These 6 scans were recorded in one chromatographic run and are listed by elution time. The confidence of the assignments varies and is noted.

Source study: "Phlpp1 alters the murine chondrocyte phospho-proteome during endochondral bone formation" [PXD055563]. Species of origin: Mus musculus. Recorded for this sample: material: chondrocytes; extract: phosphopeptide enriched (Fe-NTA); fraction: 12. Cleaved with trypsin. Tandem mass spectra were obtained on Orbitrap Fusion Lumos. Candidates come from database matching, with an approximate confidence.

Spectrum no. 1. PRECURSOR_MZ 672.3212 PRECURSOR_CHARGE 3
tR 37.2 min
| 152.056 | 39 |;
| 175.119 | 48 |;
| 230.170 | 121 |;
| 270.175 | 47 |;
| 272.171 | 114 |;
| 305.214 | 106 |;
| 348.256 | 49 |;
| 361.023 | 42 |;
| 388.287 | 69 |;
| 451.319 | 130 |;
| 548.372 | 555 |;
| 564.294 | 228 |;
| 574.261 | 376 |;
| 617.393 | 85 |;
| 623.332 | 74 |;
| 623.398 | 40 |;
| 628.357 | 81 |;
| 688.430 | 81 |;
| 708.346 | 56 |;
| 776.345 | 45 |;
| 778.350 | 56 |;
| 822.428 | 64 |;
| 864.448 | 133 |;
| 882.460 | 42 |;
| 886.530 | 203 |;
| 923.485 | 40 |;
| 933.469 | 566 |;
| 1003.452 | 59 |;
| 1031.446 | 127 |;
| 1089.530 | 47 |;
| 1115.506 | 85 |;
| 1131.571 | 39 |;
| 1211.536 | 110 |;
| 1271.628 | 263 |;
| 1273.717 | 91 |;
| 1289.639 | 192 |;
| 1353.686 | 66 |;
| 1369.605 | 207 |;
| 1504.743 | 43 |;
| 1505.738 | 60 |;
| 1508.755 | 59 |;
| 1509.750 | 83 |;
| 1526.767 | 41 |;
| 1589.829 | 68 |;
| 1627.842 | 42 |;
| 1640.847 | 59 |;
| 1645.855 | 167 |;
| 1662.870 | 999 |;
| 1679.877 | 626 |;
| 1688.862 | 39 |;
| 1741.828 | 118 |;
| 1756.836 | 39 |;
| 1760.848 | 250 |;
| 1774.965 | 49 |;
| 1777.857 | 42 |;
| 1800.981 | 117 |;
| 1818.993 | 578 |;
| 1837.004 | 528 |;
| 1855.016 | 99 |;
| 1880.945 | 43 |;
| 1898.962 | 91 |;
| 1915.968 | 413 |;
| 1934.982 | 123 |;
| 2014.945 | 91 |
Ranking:
1) (tmtpro)-GSDGSRS(ph)PTAS(ph)PK(tmtpro) 98%
Bonds covered: 6 of 12
Observed mass: 2013.942 Da
Residues whose order the peaks leave open: G1-D3, G4-S5, P8-S11
Annotation: 305.214 = intact tag | 451.319 = y1 | 548.372 = y2 | 564.294 = b3 | 617.393 = y3-H3PO4 | 688.430 = y4-H3PO4 | 708.346 = b5 | 864.448 = b6 | 886.530 = y6-H3PO4 | 933.469 = b7-H3PO4 | 1003.452 = a7 | 1031.446 = b7 | 1131.571 = b9-H3PO4 | 1211.536 = b9-H2O | 1353.686 = y10-H3PO4 | 1369.605 = b11-H3PO4 | 2014.945 = precursor

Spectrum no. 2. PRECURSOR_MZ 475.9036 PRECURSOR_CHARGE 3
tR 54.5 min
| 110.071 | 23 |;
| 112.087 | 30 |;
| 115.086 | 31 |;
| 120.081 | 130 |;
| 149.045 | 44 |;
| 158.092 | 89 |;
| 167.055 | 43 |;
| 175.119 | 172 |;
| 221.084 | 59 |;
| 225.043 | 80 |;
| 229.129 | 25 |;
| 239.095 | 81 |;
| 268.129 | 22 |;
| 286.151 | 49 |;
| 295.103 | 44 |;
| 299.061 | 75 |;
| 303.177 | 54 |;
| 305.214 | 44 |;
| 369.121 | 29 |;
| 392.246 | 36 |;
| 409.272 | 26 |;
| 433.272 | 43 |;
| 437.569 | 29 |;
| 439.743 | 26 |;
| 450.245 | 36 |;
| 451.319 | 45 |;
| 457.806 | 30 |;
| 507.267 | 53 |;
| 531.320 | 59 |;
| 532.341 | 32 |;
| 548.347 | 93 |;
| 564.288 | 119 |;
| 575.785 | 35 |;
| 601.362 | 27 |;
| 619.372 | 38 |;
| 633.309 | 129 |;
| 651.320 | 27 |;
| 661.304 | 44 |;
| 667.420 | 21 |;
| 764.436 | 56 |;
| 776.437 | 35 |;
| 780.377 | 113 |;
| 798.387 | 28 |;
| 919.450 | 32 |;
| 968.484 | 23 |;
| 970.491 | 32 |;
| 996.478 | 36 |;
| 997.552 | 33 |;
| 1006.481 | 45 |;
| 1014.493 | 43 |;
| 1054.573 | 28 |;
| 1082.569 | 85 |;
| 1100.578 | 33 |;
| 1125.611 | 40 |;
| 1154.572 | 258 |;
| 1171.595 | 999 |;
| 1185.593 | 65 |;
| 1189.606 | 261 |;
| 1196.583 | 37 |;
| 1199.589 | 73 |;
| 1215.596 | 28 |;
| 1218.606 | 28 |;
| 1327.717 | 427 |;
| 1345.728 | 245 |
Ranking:
1) (tmtpro)-SRFS(ph)GGFGAR 99%
Bonds covered: 7 of 9
Observed mass: 1424.689 Da
Residues whose order the peaks leave open: F3-S4, G8-A9
Annotation: 112.087 = R-NH3 immonium | 120.081 = F immonium | 158.092 = y1-NH3 | 175.119 = y1 | 229.129 = y2-NH3 | 286.151 = y3-NH3 | 303.177 = y3 | 305.214 = intact tag | 392.246 = b1 | 439.743 = b6-H3PO4²⁺ | 450.245 = y4 | 507.267 = y5 | 531.320 = b2-NH3 | 548.347 = b2 | 564.288 = y6 | 633.309 = y7-H3PO4 | 667.420 = a3 | 764.436 = b4-H3PO4 | 780.377 = y8-H3PO4 | 1082.569 = b8-H3PO4

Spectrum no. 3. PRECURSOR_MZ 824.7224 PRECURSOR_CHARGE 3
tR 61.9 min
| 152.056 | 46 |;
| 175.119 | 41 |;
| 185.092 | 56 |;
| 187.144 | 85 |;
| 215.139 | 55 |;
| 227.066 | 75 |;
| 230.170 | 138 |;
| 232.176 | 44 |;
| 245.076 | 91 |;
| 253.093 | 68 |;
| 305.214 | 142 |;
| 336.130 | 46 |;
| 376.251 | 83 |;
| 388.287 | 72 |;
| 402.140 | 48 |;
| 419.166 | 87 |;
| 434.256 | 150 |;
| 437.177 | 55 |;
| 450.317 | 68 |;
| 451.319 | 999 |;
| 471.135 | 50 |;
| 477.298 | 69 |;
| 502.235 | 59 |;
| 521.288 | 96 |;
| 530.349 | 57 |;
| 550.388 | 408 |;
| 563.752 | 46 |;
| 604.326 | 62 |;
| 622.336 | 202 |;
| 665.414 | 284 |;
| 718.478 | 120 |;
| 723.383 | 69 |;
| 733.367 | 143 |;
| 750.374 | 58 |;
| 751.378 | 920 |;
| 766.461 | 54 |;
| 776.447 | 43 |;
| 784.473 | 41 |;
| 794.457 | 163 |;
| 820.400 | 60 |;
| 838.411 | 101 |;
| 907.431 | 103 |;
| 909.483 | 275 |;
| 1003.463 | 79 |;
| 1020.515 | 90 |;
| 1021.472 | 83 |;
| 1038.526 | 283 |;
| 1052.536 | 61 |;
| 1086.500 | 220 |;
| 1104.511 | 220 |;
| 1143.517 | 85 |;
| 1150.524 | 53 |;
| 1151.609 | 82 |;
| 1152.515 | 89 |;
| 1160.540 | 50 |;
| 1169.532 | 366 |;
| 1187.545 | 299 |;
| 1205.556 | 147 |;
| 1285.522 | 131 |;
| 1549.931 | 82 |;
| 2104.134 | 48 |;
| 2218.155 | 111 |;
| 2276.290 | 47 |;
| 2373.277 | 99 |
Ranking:
1) (tmtpro)-ESTESS(ph)NTTIEDEDVK(tmtpro) 75%
2) (tmtpro)-ESTESSNT(ph)TIEDEDVK(tmtpro) 15%
3) (tmtpro)-ESTESSNTT(ph)IEDEDVK(tmtpro) 10%
Observed mass: 2471.145 Da
Annotation under the best match: 187.144 = internal TI-CO | 215.139 = internal TI | 227.066 = internal ED-H2O | 245.076 = internal ED | 305.214 = intact tag | 434.256 = b1 | 451.319 = y1 | 521.288 = b2 | 550.388 = y2 | 604.326 = b3-H2O | 622.336 = b3 | 665.414 = y3 | 723.383 = a4 | 733.367 = b4-H2O | 751.378 = b4 | 776.447 = y4-H2O | 794.457 = y4 | 820.400 = b5-H2O | 838.411 = b5 | 907.431 = b6-H3PO4 | 909.483 = y5 | 1020.515 = y6-H2O | 1021.472 = b7-H3PO4 | 1038.526 = y6 | 1151.609 = y7

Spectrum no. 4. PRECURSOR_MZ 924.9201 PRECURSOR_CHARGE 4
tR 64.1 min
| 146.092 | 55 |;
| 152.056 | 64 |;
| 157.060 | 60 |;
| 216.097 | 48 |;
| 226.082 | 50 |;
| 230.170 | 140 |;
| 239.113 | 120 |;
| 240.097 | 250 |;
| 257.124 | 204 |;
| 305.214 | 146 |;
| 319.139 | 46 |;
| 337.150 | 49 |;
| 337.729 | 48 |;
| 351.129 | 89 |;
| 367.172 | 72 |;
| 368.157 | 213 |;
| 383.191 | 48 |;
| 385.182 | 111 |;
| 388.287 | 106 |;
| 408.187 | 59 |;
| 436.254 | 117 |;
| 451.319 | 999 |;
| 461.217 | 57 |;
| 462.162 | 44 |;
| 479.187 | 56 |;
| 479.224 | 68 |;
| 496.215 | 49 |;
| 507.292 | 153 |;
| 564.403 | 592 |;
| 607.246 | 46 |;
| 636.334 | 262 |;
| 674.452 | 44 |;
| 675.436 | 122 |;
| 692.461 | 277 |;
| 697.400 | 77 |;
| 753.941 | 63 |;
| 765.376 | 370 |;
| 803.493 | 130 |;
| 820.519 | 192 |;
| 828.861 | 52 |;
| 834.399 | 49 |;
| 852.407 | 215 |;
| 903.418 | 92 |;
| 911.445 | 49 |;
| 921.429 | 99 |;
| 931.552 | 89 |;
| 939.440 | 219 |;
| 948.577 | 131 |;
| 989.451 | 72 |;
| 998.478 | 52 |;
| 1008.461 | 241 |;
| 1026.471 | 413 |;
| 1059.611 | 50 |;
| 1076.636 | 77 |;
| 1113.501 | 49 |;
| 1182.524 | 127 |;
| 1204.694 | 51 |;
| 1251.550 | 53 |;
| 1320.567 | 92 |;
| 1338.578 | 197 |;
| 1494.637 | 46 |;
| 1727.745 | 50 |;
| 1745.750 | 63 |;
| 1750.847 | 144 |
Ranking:
1) (tmtpro)-MAEESSSSSSS(ph)SS(ph)PTAATSQQQQQQQLK(tmtpro) 15%
2) (tmtpro)-MAEESSSSSSSS(ph)S(ph)PTAATSQQQQQQQLK(tmtpro) 10%
3) (tmtpro)-MAEESSSSS(ph)SSSS(ph)PTAATSQQQQQQQLK(tmtpro) 10%
4) (tmtpro)-MAEESSSSSS(ph)SSS(ph)PTAATSQQQQQQQLK(tmtpro) 10%
5) none of these 55%
Observed mass: 3695.651 Da
Annotation under the best match: 216.097 = internal SQ | 257.124 = internal QQ | 305.214 = intact tag | 385.182 = internal QQQ | 436.254 = b1 | 451.319 = y1 | 507.292 = b2 | 564.403 = y2 | 636.334 = b3 | 674.452 = y3-H2O | 675.436 = y3-NH3 | 692.461 = y3 | 765.376 = b4 | 803.493 = y4-NH3 | 820.519 = y4 | 834.399 = b5-H2O | 852.407 = b5 | 911.445 = a6 | 921.429 = b6-H2O | 931.552 = y5-NH3 | 939.440 = b6 | 948.577 = y5 | 998.478 = a7 | 1008.461 = b7-H2O | 1026.471 = b7 | 1059.611 = y6-NH3 | 1076.636 = y6 | 1113.501 = b8 | 1182.524 = b9-H2O | 1204.694 = y7

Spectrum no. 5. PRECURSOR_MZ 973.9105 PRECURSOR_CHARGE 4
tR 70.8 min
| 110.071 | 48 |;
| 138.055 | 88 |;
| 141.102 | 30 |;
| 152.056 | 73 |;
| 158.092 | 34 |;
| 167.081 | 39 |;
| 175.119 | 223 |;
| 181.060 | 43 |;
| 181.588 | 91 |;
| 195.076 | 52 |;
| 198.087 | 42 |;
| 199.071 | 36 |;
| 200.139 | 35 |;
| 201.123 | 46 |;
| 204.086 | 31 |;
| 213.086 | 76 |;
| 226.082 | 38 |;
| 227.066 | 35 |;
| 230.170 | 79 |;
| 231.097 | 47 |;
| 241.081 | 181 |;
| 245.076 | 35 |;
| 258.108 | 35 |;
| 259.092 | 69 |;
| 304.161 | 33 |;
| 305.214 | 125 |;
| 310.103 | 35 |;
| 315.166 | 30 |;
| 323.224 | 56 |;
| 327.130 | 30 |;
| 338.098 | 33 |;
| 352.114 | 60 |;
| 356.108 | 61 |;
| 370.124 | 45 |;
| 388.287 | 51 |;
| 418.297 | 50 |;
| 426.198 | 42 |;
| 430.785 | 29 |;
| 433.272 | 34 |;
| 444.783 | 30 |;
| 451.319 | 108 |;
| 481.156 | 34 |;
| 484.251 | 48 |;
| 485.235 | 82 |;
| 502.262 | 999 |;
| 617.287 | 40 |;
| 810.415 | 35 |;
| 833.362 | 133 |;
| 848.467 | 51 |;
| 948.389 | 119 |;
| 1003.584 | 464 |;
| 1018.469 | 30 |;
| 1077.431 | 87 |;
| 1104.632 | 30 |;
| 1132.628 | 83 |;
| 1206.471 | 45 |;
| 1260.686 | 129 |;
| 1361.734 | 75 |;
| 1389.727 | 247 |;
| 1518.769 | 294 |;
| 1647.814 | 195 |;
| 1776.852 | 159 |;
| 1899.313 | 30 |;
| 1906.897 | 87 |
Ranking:
1) (tmtpro)-RGSLGIDEQEEEEEEEDIS(ph)QEEDSEDPTER 99%
Bonds covered: 16 of 29
Observed mass: 3891.613 Da
Residues whose order the peaks leave open: R1-I6, E14-Q20, S24-E25, P27-T28
Annotation: 158.092 = y1-NH3 | 175.119 = y1 | 201.123 = internal SL | 213.086 = internal DP | 227.066 = internal DE-H2O | 231.097 = internal TE | 241.081 = internal EE-H2O | 245.076 = internal DE | 258.108 = internal EQ | 259.092 = internal EE | 304.161 = y2 | 305.214 = intact tag | 315.166 = internal GSLG | 444.783 = b6²⁺ | 484.251 = y4-H2O | 485.235 = y4-NH3 | 502.262 = y4 | 617.287 = y5 | 833.362 = y7 | 948.389 = y8 | 1003.584 = b7 | 1077.431 = y9 | 1104.632 = a8 | 1132.628 = b8 | 1206.471 = y10 | 1260.686 = b9 | 1361.734 = a10 | 1389.727 = b10 | 1518.769 = b11 | 1647.814 = b12 | 1776.852 = b13

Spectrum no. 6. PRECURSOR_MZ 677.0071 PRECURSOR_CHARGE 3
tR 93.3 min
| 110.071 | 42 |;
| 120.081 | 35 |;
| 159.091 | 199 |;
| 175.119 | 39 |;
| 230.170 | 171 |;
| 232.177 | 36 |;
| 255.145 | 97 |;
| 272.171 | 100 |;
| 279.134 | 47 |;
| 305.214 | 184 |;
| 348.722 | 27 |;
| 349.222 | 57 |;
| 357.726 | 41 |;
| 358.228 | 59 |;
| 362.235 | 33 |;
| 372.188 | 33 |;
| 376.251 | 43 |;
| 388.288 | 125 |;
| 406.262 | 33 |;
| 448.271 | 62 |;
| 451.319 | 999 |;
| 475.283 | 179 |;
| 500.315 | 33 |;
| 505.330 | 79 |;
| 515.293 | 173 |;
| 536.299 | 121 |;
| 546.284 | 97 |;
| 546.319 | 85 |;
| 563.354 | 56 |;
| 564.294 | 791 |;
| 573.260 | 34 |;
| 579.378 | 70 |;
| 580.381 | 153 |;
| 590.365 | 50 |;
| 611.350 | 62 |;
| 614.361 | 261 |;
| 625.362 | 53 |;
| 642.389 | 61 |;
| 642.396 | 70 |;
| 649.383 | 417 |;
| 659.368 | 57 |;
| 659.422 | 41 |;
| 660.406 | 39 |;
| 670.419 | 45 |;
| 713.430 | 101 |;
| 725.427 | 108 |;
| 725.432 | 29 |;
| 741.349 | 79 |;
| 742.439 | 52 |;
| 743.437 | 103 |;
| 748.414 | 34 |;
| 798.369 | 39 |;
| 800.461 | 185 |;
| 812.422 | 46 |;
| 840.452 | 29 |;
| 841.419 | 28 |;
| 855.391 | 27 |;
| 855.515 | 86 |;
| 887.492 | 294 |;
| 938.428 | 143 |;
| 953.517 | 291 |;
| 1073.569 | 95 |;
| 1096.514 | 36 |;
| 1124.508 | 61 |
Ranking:
1) (tmtpro)-TS(ph)PAGGTWSSVVSGVPR 98%
Bonds covered: 13 of 16
Observed mass: 2027.999 Da
Residues whose order the peaks leave open: P3-A4, S13-V15
Annotation: 159.091 = W immonium | 175.119 = y1 | 255.145 = y2-NH3 | 272.171 = y2 | 305.214 = intact tag | 406.262 = b1 | 475.283 = b2-H3PO4 | 515.293 = y5 | 573.260 = b2 | 614.361 = y6 | 713.430 = y7 | 741.349 = b4 | 798.369 = b5 | 800.461 = y8 | 855.391 = b6 | 887.492 = y9 | 938.428 = b7-H2O | 1073.569 = y10 | 1124.508 = b8-H2O